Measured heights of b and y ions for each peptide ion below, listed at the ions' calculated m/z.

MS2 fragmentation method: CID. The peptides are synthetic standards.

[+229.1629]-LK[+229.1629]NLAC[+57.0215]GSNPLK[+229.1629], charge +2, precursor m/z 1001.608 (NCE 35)
* <343.254, 4> <b1>
* <376.276, 46> <y1>
* <489.360, 5> <y2>
* <502.773, 1> <y7^2>
* <579.857, 2> <b6^2>
* <586.413, 89> <y3>
* <608.368, 5> <b7^2>
* <651.856, 1> <y10^2>
* <700.456, 43> <y4>
* <708.905, 57> <b9^2>
* <757.432, 13> <b10^2>
* <787.488, 13> <y5>
* <813.974, 9> <b11^2>
* <814.555, 41> <b3>
* <830.484, 31> <y11^2>
* <844.509, 34> <y6>
* <927.639, 59> <b4>
* <1075.577, 38> <y8>
* <1158.707, 18> <b6>
* <1188.661, 23> <y9>
* <1215.728, 11> <b7>
* <1302.760, 47> <b8>
* <1416.803, 100> <b9>
* <1513.856, 4> <b10>
* <1626.940, 40> <b11>
* <1659.962, 10> <y11>

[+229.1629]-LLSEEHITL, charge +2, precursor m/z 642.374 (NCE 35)
* <343.254, 4> <b1>
* <456.338, 5> <b2>
* <469.761, 100> <b6^2>
* <471.251, 2> <y8^2>
* <483.293, 2> <y4>
* <526.303, 61> <b7^2>
* <543.370, 2> <b3>
* <576.827, 51> <b8^2>
* <612.335, 3> <y5>
* <672.413, 6> <b4>
* <801.456, 14> <b5>
* <938.514, 8> <b6>
* <941.494, 1> <y8>
* <1051.599, 1> <b7>

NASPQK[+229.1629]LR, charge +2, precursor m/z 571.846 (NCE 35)
* <175.119, 19> <y1>
* <186.087, 15> <b2>
* <273.119, 11> <b3>
* <288.203, 5> <y2>
* <370.172, 4> <b4>
* <387.263, 4> <y4^2>
* <428.248, 13> <b6^2>
* <435.790, 98> <y5^2>
* <479.306, 100> <y6^2>
* <484.790, 10> <b7^2>
* <498.231, 9> <b5>
* <514.824, 51> <y7^2>
* <645.461, 6> <y3>
* <773.519, 6> <y4>
* <855.489, 12> <b6>
* <870.572, 71> <y5>
* <957.604, 20> <y6>
* <968.573, 45> <b7>
* <1028.641, 2> <y7>

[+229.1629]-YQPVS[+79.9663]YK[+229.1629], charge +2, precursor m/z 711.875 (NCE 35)
* <376.276, 100> <y1>
* <393.234, 20> <b1>
* <403.207, 1> <y4^2>
* <451.733, 6> <y5^2>
* <515.762, 7> <y6^2>
* <521.292, 61> <b2>
* <539.339, 50> <y2>
* <618.345, 66> <b3>
* <717.413, 5> <b4>
* <805.406, 12> <y4>
* <884.412, 1> <b5>
* <902.459, 24> <y5>
* <1030.517, 4> <y6>
* <1047.475, 11> <b6>

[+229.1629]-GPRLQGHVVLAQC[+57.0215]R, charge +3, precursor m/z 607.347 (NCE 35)
* <175.119, 2> <y1>
* <270.676, 2> <b3^2>
* <287.192, 3> <b1>
* <327.218, 4> <b4^2>
* <335.150, 4> <y2>
* <373.703, 1> <y6^2>
* <384.244, 1> <b2>
* <391.248, 10> <b5^2>
* <419.758, 11> <b6^2>
* <423.237, 2> <y7^2>
* <463.208, 13> <y3>
* <488.288, 95> <b7^2>
* <491.766, 3> <y8^2>
* <520.277, 7> <y9^2>
* <534.245, 32> <y4>
* <537.822, 88> <b8^2>
* <540.346, 4> <b3>
* <584.306, 23> <y10^2>
* <587.356, 100> <b9^2>
* <640.848, 4> <y11^2>
* <643.898, 50> <b10^2>
* <647.329, 44> <y5>
* <653.430, 2> <b4>
* <679.417, 35> <b11^2>
* <718.899, 6> <y12^2>
* <743.446, 27> <b12^2>
* <746.398, 79> <y6>
* <767.425, 11> <y13^2>
* <781.488, 7> <b5>
* <823.462, 27> <b13^2>
* <838.510, 7> <b6>
* <845.466, 32> <y7>
* <975.569, 6> <b7>
* <982.525, 4> <y8>
* <1039.547, 7> <y9>
* <1074.637, 2> <b8>

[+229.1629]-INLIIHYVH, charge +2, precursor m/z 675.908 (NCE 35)
* <255.145, 7> <y2>
* <343.254, 9> <b1>
* <418.208, 11> <y3>
* <457.297, 9> <b2>
* <467.308, 70> <b6^2>
* <504.785, 2> <y8^2>
* <548.839, 100> <b7^2>
* <555.267, 12> <y4>
* <570.381, 11> <b3>
* <598.374, 88> <b8^2>
* <668.352, 5> <y5>
* <683.465, 12> <b4>
* <781.436, 2> <y6>
* <796.549, 39> <b5>
* <894.520, 2> <y7>
* <933.608, 21> <b6>
* <1008.562, 9> <y8>
* <1096.672, 16> <b7>
* <1195.740, 59> <b8>

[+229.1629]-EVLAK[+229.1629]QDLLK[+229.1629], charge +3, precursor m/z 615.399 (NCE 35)
* <188.642, 3> <y1^2>
* <359.213, 24> <b1>
* <376.276, 26> <y1>
* <458.281, 19> <b2>
* <489.360, 17> <y2>
* <500.334, 25> <b5^2>
* <564.363, 37> <b6^2>
* <571.365, 20> <b3>
* <601.897, 15> <y6^2>
* <602.444, 95> <y3>
* <621.877, 69> <b7^2>
* <637.416, 24> <y7^2>
* <642.402, 9> <b4>
* <678.419, 27> <b8^2>
* <693.958, 31> <y8^2>
* <717.471, 14> <y4>
* <734.961, 26> <b9^2>
* <743.492, 25> <y9^2>
* <845.529, 100> <y5>
* <999.660, 2> <b5>
* <1242.746, 2> <b7>

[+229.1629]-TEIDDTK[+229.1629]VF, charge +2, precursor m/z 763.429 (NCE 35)
* <331.218, 9> <b1>
* <460.260, 27> <b2>
* <573.345, 12> <b3>
* <598.324, 7> <y8^2>
* <622.413, 13> <y3>
* <631.356, 68> <b7^2>
* <680.890, 88> <b8^2>
* <688.371, 65> <b4>
* <723.460, 95> <y4>
* <803.398, 100> <b5>
* <838.487, 55> <y5>
* <904.446, 5> <b6>
* <953.514, 21> <y6>
* <1066.598, 25> <y7>
* <1195.641, 12> <y8>

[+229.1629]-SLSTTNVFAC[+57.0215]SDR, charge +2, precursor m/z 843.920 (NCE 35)
* <290.146, 6> <y2>
* <317.202, 40> <b1>
* <377.178, 10> <y3>
* <378.161, 1> <y6^2>
* <427.695, 1> <y7^2>
* <430.286, 37> <b2>
* <484.716, 2> <y8^2>
* <517.318, 38> <b3>
* <535.240, 5> <y9^2>
* <537.209, 12> <y4>
* <608.246, 31> <y5>
* <618.366, 30> <b4>
* <629.280, 2> <y11^2>
* <719.414, 26> <b5>
* <755.314, 53> <y6>
* <833.457, 45> <b6>
* <854.383, 14> <y7>
* <932.525, 93> <b7>
* <968.425, 32> <y8>
* <1069.473, 50> <y9>
* <1079.593, 73> <b8>
* <1150.631, 46> <b9>
* <1170.521, 49> <y10>
* <1257.553, 91> <y11>
* <1310.661, 11> <b10>
* <1370.637, 47> <y12>
* <1397.693, 4> <b11>
* <1512.720, 100> <b12>

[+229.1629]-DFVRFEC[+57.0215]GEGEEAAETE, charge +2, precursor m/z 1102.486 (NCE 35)
* <345.197, 6> <b1>
* <492.266, 4> <b2>
* <591.334, 4> <b3>
* <620.803, 2> <b8^2>
* <685.324, 14> <b9^2>
* <713.835, 4> <b10^2>
* <747.435, 5> <b4>
* <778.310, 18> <y7>
* <807.323, 1> <y14^2>
* <835.332, 2> <y8>
* <842.877, 57> <b12^2>
* <878.396, 59> <b13^2>
* <894.503, 4> <b5>
* <913.914, 58> <b14^2>
* <930.391, 6> <y16^2>
* <964.374, 14> <y9>
* <978.436, 100> <b15^2>
* <1021.396, 3> <y10>
* <1023.546, 16> <b6>
* <1028.960, 41> <b16^2>
* <1181.426, 2> <y11>
* <1183.577, 2> <b7>
* <1240.598, 3> <b8>
* <1369.641, 16> <b9>
* <1426.662, 3> <b10>
* <1555.705, 6> <b11>
* <1613.638, 3> <y14>
* <1684.747, 5> <b12>
* <1712.707, 2> <y15>
* <1755.785, 3> <b13>
* <1826.822, 3> <b14>
* <1859.775, 8> <y16>
* <1955.864, 2> <b15>